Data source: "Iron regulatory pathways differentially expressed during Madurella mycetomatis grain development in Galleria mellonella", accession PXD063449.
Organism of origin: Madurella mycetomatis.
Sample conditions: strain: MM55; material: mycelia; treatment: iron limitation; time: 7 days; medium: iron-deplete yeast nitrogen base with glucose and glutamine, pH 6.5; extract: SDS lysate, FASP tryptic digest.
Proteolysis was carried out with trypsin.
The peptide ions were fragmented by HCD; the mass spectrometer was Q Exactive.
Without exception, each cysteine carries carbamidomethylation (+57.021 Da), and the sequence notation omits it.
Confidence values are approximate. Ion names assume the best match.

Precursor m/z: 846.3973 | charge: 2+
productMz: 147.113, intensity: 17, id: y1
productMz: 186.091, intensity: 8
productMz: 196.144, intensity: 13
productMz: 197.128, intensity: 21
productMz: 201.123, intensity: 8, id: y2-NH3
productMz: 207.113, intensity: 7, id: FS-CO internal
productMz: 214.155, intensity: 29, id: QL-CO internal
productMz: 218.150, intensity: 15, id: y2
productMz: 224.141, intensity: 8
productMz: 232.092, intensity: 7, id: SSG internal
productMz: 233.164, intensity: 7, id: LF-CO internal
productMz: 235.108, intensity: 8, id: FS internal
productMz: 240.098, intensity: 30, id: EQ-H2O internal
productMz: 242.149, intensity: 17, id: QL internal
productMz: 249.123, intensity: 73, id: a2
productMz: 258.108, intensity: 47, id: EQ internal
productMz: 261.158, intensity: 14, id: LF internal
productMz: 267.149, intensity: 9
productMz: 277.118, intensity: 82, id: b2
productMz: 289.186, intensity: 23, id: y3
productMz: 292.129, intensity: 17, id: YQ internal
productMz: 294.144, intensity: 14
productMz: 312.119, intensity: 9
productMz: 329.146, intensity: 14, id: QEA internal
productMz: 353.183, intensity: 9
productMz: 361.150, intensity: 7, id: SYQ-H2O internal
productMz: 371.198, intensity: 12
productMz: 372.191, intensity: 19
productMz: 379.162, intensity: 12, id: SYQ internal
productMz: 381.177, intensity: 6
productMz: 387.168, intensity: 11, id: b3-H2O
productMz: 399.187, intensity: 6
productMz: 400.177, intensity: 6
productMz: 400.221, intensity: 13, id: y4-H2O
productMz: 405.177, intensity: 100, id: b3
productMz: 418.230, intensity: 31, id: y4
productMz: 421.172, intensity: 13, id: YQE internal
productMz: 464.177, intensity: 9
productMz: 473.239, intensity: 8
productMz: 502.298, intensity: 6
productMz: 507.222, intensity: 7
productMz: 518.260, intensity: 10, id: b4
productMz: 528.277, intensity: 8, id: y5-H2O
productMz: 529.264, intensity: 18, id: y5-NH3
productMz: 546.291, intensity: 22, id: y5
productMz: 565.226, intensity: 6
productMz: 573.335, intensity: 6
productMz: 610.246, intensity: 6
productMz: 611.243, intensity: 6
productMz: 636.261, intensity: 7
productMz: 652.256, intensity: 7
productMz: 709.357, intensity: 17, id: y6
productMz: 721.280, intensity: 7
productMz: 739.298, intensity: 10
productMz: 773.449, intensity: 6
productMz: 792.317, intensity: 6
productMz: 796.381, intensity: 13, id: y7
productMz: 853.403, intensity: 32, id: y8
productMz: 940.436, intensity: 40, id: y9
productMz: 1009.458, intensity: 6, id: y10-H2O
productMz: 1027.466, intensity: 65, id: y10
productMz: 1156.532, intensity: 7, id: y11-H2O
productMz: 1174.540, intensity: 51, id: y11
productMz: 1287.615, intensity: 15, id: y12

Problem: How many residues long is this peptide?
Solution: It contains 15 residues.

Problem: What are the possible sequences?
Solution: FEQLFSSGSYQEAAK (firm, 99%)

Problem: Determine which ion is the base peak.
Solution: The peak at m/z 405.177 is the ion b3, which here means the first 3 residues (FEQ), charge 1+.

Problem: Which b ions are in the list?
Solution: b2, b3 and b4.